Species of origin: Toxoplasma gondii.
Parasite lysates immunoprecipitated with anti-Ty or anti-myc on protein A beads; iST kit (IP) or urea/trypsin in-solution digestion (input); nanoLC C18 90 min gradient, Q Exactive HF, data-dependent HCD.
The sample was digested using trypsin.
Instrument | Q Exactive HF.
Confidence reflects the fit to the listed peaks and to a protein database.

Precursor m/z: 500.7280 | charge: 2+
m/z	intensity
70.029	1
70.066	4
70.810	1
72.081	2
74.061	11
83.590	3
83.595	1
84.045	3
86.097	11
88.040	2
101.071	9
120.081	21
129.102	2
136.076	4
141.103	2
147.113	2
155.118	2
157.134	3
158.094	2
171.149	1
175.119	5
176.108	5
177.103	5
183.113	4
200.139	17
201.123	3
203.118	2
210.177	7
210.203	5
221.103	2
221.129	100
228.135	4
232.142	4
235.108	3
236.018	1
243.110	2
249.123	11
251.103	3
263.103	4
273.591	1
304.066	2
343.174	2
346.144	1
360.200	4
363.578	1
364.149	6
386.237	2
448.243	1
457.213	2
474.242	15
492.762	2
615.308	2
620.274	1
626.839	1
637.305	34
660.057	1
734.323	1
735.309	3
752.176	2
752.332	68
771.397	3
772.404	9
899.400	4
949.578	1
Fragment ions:
ion	m/z
y1 +R	175.119
y2 +G	232.142
y3 +Q	360.200
y4 +N	474.242
y5 +Y	637.305
y6 +D	752.332
y7 +F	899.400
b2 +TF	249.123
b3 +D	364.149
y1-NH3	158.094
y3-NH3	343.174
y4-NH3	457.213
y5-NH3	620.274
y6-H2O	734.323
y6-NH3	735.309
b3-H2O	346.144
a1	74.061
a2	221.129
internal FD-CO	235.108
internal NQ	243.110
internal FD	263.103
imm. Q-NH3	84.045
imm. D	88.040
imm. Q	101.071
imm. F	120.081
imm. Y	136.076
Best candidate: TFDYNQGR, almost certain, 99%
Mods: none
Formula: C43H61N13O15
Calculated monoisotopic mass: 999.4410 Da
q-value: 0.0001
Observed mass: 999.441 Da